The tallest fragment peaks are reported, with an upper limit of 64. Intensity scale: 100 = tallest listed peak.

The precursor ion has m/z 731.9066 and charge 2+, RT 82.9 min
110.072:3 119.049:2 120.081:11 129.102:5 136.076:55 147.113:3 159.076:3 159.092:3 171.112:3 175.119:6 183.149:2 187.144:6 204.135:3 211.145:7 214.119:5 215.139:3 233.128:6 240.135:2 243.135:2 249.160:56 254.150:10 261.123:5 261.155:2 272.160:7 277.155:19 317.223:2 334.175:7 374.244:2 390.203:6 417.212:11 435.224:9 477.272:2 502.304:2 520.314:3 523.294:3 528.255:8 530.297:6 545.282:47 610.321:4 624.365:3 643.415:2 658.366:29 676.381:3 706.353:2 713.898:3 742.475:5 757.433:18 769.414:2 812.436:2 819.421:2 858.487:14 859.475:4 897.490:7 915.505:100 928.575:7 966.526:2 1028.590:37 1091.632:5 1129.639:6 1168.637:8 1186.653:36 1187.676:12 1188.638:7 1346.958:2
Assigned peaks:
m/z 136.08: Imm-Y
m/z 159.08: int. GT
m/z 159.09: Imm-W
m/z 171.11: int. LG
m/z 175.12: y1
m/z 183.15: int. LP-CO
m/z 187.14: int. TL-CO
m/z 211.15: int. LP
m/z 215.14: int. TL
m/z 249.16: a2
m/z 254.15: int. LGT-H2O
m/z 272.16: int. LGT
m/z 277.16: b2
m/z 334.18: b3
m/z 417.21: b4-H2O
m/z 435.22: b4
m/z 528.26: y4-NH3
m/z 530.30: b5-H2O
m/z 545.28: y4
m/z 658.37: y5
m/z 757.43: y6
m/z 858.49: y7
m/z 897.49: y8-H2O
m/z 915.51: y8
m/z 1028.59: y9
m/z 1129.64: y10
m/z 1168.64: y11-H2O
m/z 1186.65: y11
Best hit: YLGTLGTVLPWSR
Estimated probability: 99%
Mods: none
Precursor error: +0.4 ppm
Cleavages seen: 9 of 12
From protein: WD repeat-containing protein on Y chromosome (WDY, B4F7L9)
Protein positions: 865-877
Protein's organism: Drosophila melanogaster
Neutral mass: 1461.799 Da
Residues the ladder does not order: Y1-L2, P10-S12

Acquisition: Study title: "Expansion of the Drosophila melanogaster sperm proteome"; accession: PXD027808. The sample was taken from Drosophila melanogaster. Sample conditions: strain: w1118; material: sperm from seminal vesicles; time: 7 days old; medium: cornmeal medium. The protease used was trypsin. Spectrometer: Q Exactive.